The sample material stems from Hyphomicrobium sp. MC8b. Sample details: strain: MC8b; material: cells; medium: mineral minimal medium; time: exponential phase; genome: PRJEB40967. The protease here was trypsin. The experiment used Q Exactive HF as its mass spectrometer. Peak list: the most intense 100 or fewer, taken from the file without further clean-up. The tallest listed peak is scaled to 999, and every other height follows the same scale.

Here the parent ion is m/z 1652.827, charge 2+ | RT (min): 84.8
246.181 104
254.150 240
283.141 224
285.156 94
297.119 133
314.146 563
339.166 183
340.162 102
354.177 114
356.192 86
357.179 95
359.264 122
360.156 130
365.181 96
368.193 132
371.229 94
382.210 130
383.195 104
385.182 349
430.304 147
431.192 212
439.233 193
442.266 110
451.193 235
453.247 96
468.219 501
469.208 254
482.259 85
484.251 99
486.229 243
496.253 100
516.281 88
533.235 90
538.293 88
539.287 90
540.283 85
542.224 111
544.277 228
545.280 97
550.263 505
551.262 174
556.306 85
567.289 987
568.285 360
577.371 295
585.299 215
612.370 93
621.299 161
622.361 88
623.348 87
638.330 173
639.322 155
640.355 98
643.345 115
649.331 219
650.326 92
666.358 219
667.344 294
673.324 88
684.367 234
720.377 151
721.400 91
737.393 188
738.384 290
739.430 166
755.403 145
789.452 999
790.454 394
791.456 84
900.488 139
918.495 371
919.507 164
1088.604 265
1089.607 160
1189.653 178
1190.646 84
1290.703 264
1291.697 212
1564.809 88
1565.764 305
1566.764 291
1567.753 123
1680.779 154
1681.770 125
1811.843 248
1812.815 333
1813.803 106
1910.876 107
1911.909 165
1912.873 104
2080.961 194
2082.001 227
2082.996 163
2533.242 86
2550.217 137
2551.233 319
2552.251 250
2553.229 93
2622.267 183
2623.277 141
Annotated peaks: 246.181 y(2); 359.264 y(3); 430.304 y(4); 577.371 y(5); 789.452 y(7); 918.495 y(8); 1088.604 y(10); 1189.653 y(11); 1290.703 y(12); 1565.764 y(14); 1680.779 y(15); 1811.843 y(16); 1910.876 y(17); 2080.961 y(19); 2550.217 y(24); 314.146 b(3); 385.182 b(4); 486.229 b(5); 585.299 b(6); 684.367 b(7); 755.403 b(8); 900.488 y(8)-H2O; 2533.242 y(24)-NH3; 297.119 b(3)-NH3; 468.219 b(5)-H2O; 469.208 b(5)-NH3; 567.289 b(6)-H2O; 666.358 b(7)-H2O; 667.344 b(7)-NH3; 737.393 b(8)-H2O; 738.384 b(8)-NH3; 357.179 int(PTGT); 360.156 int(PDF); 371.229 int(ATVV); 431.192 int(PDFA); 544.277 int(PDFAL); 643.345 int(PDFALV); 545.280 int(PDFAL) isotope; 790.454 y(7) isotope; 791.456 y(7) 2nd isotope; 1089.607 y(10) isotope; 1190.646 y(11) isotope; 1291.697 y(12) isotope; 1566.764 y(14) isotope; 1681.770 y(15) isotope; 2551.233 y(24) isotope; 2552.251 y(24) 2nd isotope
Top hit: NAQATVVAPTGTIGLVMDC[Carbamidomethyl]DTTGIEPDFALVK
Confidence: near certain
Mods: carbamidomethylation on C19
Calculated monoisotopic mass: 3303.6367 Da
Share of listed intensity explained: 60%
Neutral mass: 3303.639 Da
Residues whose order the peaks leave open: N1-Q3, P9-I13, G14-L15, C19-D20, G23-I24, P26-D27, V31-K32